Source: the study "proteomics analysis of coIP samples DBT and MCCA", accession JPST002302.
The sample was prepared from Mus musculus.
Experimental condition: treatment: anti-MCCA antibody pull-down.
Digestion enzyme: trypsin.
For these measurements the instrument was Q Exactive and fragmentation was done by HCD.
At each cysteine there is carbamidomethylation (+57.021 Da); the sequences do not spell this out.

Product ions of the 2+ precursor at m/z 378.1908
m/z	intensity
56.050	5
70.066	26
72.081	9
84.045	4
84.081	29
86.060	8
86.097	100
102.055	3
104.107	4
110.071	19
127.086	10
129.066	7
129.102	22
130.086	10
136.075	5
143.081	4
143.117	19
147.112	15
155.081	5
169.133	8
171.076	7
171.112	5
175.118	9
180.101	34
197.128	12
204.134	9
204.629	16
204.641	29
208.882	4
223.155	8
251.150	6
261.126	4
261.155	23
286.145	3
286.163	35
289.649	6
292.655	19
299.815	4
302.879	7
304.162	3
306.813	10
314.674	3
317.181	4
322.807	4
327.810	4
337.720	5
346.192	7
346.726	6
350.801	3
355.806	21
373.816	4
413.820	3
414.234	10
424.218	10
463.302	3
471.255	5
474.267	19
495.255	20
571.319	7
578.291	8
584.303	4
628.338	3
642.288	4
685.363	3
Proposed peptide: LM(ox)AYGGK
Reliability: 99%
Other possibilities: none
Theoretical neutral mass: 754.3684 Da
Intensity explained: 38%
Stretches of unproven order: none
Assigned peaks:
- 84.081: Imm-K-NH3
- 86.097: Imm-L/I
- 129.102: y_1-H2O
- 130.086: y_1-NH3
- 136.075: Imm-Y
- 147.112: y_1
- 197.128: b_2-CH4SO
- 204.134: y_2
- 261.126: b_2
- 261.155: y_3
- 346.192: precursor-CH4SO(2+)
- 424.218: y_4
- 495.255: y_5
- 578.291: y_6-CH4SO
- 642.288: y_6